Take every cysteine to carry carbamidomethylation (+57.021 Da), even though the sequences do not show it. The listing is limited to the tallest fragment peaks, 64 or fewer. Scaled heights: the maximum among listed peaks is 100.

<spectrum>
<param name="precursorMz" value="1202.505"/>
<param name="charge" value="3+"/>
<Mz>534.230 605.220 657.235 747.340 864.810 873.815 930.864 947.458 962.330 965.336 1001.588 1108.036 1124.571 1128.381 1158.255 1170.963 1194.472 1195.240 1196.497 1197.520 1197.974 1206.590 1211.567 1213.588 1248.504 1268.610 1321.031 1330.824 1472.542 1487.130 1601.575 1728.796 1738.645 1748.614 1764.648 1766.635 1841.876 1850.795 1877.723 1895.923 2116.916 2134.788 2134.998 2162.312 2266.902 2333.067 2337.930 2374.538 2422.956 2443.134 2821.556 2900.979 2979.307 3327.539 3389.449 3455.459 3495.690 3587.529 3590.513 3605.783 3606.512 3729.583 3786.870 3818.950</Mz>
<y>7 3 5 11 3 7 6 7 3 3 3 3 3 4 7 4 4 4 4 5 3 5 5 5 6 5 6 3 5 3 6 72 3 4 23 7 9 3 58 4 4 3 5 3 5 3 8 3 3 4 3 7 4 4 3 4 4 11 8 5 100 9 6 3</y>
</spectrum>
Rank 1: MSCMDNKDGSCSVEYIPYEAGTYSLNVTYGGH
P(correct): 0.90
Modified residues: only the fixed ones; Elemental formula: C152H225N39O55S4; Intensity explained: 49%; Bond coverage: 12 of 31; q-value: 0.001; Source protein: Filamin-A (FLNA, P21333); Organism: Homo sapiens; Measured neutral mass: 3604.493 Da; Peptide ends: one end was not made by the enzyme
Peak identities: 534.230 -> y5, 747.340 -> y7, 873.815 -> b15-H2O++, 930.864 -> b16-NH3++, 947.458 -> y9, 1108.036 -> y20-H2O++, 1196.497 -> precursor-H2O+++, 1197.974 -> b21++, 1211.567 -> y11, 1248.504 -> b22++, 1268.610 -> y12, 1321.031 -> b23-H2O++, 1472.542 -> b13, 1487.130 -> b26++, 1601.575 -> b14, 1728.796 -> y16, 1764.648 -> b15, 1841.876 -> y17, 1877.723 -> b16, 2116.916 -> y19-NH3, 2266.902 -> b19, 2337.930 -> b20

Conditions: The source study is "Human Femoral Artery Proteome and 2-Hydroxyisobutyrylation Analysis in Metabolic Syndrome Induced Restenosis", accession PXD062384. The sample is from Homo sapiens. Protease used: trypsin. Acquisition was done on timsTOF Pro. Charge deconvolution was applied to those fragments whose charge was readable.